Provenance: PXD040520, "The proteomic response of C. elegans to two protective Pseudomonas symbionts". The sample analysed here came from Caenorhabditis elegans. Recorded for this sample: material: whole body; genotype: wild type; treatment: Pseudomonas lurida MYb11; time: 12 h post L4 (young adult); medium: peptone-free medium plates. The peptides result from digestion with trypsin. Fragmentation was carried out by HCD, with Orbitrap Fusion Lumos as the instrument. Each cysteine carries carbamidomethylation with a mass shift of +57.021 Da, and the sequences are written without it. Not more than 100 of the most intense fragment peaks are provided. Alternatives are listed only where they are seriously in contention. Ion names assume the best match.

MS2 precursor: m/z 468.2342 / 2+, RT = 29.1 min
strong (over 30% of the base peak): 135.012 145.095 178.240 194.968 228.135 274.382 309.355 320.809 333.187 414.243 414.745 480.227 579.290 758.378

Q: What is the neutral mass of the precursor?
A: 934.454 Da, the result of (m/z minus 1.00728) times 2.

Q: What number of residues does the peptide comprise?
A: Peptide length = 8 residues.

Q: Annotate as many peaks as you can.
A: b2 (228.135); y3 (333.187); y4 (480.227); y5 (579.290); y7-CH4SO (758.378)

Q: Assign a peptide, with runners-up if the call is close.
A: LNEVM[Oxidation]SAR
Reliability: very strong
Lower-ranked matches: none in contention

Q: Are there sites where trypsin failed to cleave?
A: There are none.

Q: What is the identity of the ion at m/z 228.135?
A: The peak at m/z 228.135 is the ion b2, which here means the first 2 residues (LN), charge 1+.

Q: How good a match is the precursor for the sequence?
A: From the calculated m/z, 468.2344, an error of -0.4 ppm follows.

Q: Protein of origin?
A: Eukaryotic translation initiation factor 3 subunit C (eif-3.C, O02328), residues 308 to 315.